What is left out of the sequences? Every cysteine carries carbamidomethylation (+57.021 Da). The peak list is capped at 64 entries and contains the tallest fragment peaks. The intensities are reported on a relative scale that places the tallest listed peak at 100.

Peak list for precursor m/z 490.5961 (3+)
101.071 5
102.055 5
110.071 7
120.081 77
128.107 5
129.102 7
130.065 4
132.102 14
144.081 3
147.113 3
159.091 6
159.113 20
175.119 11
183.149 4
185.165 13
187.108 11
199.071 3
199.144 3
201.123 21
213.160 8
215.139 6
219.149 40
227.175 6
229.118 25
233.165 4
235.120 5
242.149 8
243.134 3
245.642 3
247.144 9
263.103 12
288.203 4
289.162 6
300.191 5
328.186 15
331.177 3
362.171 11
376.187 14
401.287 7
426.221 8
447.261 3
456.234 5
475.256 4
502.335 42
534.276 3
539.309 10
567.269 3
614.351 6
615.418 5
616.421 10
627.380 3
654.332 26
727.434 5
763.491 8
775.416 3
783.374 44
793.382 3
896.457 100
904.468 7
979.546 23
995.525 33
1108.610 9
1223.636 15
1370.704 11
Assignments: 175.119 (y1 +R); 289.162 (y2 +N); 426.221 (y3 +H); 539.309 (y4 +L); 654.332 (y5 +D); 783.374 (y6 +E); 896.457 (y7 +L); 995.525 (y8 +V); 1108.610 (y9 +L); 1223.636 (y10 +D); 1370.704 (y11 +F); 247.144 (b2 +VF); 362.171 (b3 +D); 475.256 (b4 +L); 219.149 (a2); 447.261 (a4); 185.165 (int(LV-CO)); 201.123 (int(DL-CO)); 213.160 (int(LV)); 215.139 (int(LE-CO)); 229.118 (int(DL)); 243.134 (int(LE)); 263.103 (int(FD)); 328.186 (int(DLV)); 376.187 (int(FDL)); 102.055 (immonium E); 110.071 (immonium H); 120.081 (immonium F)
Hits:
1. VFDLVLEDLHNR (prob. 0.99)
Mods: none; Mass error: -0.7 ppm; Residues the ladder does not order: none

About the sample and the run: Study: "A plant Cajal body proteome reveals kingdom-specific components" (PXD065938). The sample derives from Nicotiana benthamiana. Recorded for this sample: material: leaf nuclear fractions and isolated Cajal bodies; extract: fluorescence-activated sorted nuclei and particles, crosslink reversed; method: label-free, Orbitrap Exploris 480, top20 HCD; pooled peak list. Enzymatic digestion was performed using trypsin. Fragment peaks have been charge-reduced to 1+ wherever their charge could be determined.